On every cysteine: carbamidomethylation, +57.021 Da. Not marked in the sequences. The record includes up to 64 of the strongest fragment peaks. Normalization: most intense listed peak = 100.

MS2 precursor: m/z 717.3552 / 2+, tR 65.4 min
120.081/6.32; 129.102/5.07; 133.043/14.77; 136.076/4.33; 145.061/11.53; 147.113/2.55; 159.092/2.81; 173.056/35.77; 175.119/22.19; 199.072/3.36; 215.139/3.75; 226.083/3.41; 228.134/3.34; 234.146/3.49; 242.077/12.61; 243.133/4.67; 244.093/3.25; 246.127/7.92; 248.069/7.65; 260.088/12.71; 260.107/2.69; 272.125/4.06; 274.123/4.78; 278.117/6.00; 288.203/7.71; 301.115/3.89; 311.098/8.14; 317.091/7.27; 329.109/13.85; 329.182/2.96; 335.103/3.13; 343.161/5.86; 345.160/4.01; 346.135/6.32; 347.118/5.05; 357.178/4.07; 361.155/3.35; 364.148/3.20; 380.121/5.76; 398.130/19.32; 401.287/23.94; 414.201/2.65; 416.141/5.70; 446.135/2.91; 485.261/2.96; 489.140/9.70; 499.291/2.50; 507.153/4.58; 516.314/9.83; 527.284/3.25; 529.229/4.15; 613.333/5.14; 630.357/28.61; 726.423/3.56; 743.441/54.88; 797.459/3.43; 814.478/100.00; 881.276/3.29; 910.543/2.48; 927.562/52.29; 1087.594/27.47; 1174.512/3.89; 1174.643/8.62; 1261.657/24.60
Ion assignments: y1 175.119 | y2 288.203 | y3 401.287 | y4 516.314 | y5 630.357 | y6 743.441 | y7 814.478 | y8 927.562 | y9 1087.594 | y11 1261.657 | b1 173.056 | b2 260.088 | b3 347.118 | b4 507.153 | y4-NH3 499.291 | y5-NH3 613.333 | y7-NH3 797.459 | y8-NH3 910.543 | b2-H2O 242.077 | b3-H2O 329.109 | b4-H2O 489.140 | a1 145.061 | int(LN) 228.134 | int(CL-CO) 246.127 | int(SC) 248.069 | int(CL) 274.123 | int(SSC-H2O) 317.091 | int(SSC) 335.103 | int(LND) 343.161 | int(CLA) 345.160 | int(SCL) 361.155 | int(ALND) 414.201 | immonium C(cam) 133.043
Best candidate: [+43.0058]-ESSCLALNDLLR
Est. probability: 99%
Modifications: carbamylation on the N-terminus
Formula: C58H100N18O22S
Explained intensity: 78%
Source protein: Proteasome adapter and scaffold protein ECM29 (ECPAS, Q5VYK3)
Location: 1180-1191
Precursor neutral mass: 1432.696 Da

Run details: Organism of origin: Homo sapiens. Conditions of this sample: clinical group: histologically normal; time: adult; material: monocytes; extract: basic reversed-phase peptide fractionation; method: basic reversed-phase fractionation, LTQ Orbitrap Elite; fraction: 15. Digest: trypsin. Fragmentation mode: HCD.